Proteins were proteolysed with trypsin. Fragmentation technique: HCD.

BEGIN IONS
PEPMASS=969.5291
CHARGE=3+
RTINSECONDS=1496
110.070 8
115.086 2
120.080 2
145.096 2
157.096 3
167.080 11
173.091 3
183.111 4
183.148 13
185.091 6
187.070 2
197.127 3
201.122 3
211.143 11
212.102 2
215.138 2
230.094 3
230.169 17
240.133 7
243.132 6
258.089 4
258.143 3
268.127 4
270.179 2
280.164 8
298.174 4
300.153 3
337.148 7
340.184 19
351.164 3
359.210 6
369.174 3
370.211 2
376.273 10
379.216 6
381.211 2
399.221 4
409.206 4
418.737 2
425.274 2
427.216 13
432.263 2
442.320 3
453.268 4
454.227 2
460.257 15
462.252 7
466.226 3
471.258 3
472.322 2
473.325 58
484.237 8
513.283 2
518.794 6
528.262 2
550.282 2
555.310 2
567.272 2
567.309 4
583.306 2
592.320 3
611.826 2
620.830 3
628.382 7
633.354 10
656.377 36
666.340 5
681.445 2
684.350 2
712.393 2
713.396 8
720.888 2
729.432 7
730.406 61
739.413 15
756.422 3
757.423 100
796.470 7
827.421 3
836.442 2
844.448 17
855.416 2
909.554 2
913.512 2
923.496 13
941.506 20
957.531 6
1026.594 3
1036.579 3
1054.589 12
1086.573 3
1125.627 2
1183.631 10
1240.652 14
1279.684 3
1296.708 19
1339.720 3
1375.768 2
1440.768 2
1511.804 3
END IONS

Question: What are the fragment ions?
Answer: y1 at 376.273, y2 at 473.325, y3 at 633.354, y4 at 730.406, y5 at 844.448, y6 at 957.531, y7 at 1086.573, y9 at 1296.708, b1 at 359.210, b2 at 460.257, b4 at 656.377, b5 at 757.423, b7 at 941.506, b8 at 1054.589, b9 at 1183.631, b10 at 1240.652, b11 at 1339.720, b12 at 1440.768, b13 at 1511.804, y4-H2O at 712.393, y5-NH3 at 827.421, y9-NH3 at 1279.684, b5-H2O at 739.413, b7-H2O at 923.496, b8-H2O at 1036.579, a2 at 432.263, a4 at 628.382, a5 at 729.432, a7 at 913.512, a8 at 1026.594, internal TA-CO at 145.096, internal GV at 157.096, internal PS-H2O at 167.080, internal TA at 173.091, internal VT-H2O at 183.111, internal PL-CO at 183.148, internal PS at 185.091, internal EG at 187.070, internal PV at 197.127, internal VT at 201.122, internal PL at 211.143, internal NP at 212.102, internal LE-CO at 215.138, internal PC[+57.0215]-CO at 230.094, internal GVT-H2O at 240.133, internal LE at 243.132, internal PC[+57.0215] at 258.089, internal GVT at 258.143, internal TPV-H2O at 280.164, internal TPV at 298.174, internal LEG at 300.153, internal PLE at 340.184, internal TPVT at 399.221, internal PSLE at 427.216, internal PLEI at 453.268, internal EINP at 454.227, internal PSLEG at 484.237, internal PLEIN at 567.309, internal PSLEGV at 583.306, whole tag at 230.169

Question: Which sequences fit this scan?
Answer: [+229.1629]-ETPVTPSLEGVTAVPLEINPC[+57.0215]PK[+229.1629] [99%]

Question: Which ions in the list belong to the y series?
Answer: y1, y2, y3, y4, y5, y6, y7 and y9.